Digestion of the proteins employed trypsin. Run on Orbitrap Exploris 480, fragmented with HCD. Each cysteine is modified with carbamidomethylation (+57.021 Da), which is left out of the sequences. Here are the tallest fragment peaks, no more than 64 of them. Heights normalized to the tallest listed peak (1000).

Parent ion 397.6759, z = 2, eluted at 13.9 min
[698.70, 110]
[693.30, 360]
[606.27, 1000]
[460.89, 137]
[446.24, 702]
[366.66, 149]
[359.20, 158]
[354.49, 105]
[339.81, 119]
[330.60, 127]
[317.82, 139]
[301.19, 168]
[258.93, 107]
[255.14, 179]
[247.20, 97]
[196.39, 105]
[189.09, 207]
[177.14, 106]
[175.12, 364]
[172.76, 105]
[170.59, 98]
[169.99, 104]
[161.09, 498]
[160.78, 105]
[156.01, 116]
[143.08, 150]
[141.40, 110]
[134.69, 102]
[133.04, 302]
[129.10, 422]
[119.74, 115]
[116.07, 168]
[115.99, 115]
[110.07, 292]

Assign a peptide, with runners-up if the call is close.
#1 TSCSSPR: 0.99

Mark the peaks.
133.04 = imm. C(cam), 161.09 = a(2), 175.12 = y(1), 189.09 = b(2), 255.14 = y(2)-NH3, 359.20 = y(3), 446.24 = y(4), 606.27 = y(5), 693.30 = y(6)

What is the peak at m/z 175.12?
m/z 175.12 represents y(1), namely the last residue (R), charge 1+.

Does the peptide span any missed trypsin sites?
Missed sites: 0.

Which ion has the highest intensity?
That's y(5) at m/z 606.27, in other words the last 5 residues (CSSPR), charge 1+.

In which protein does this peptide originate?
TPX2 central domain-containing protein (HID58_084696, A0ABQ7XKF6, Brassica napus), residues 450 to 456; it is shared, with other genes numbering 9.